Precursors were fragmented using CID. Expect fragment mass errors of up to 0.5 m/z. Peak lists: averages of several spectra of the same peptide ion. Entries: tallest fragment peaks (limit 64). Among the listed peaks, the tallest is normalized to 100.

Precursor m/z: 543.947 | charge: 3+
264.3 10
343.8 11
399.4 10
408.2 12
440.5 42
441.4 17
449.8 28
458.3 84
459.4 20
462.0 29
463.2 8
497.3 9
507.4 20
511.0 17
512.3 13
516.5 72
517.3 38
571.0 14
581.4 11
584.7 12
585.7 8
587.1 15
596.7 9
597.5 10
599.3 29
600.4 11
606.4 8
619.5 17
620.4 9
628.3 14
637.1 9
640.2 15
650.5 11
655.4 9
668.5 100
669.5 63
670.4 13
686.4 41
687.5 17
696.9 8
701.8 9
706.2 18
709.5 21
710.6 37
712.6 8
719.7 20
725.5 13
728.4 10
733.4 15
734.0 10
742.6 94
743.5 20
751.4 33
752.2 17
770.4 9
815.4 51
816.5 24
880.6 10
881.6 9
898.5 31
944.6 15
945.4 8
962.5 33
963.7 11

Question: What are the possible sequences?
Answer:
  RLTSPLM[+15.9949]ESHSVEK - confident

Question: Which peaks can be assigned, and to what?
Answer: 668.5 b6, 742.6 b13^2, 458.3 b4, 516.5 b9^2, 815.4 y7, 686.4 y6, 962.5 y8, 599.3 y5, 816.5 y7 13C, 507.4 b9-H2O^2, 459.4 b4 13C, 687.5 y6 13C, 619.5 b11-H2O^2, 587.1 y10^2, 944.6 b8, 628.3 b11^2, 408.2 y7^2 or b7^2, 343.8 y6^2, 600.4 y5 13C, 399.4 b7-H2O^2 or y7-H2O^2

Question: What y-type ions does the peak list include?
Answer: y5, y6, y7, y8 and y10.

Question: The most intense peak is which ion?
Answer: m/z: 668.5 | Ion: b6 | Description: the first 6 residues (RLTSPL), charge 1+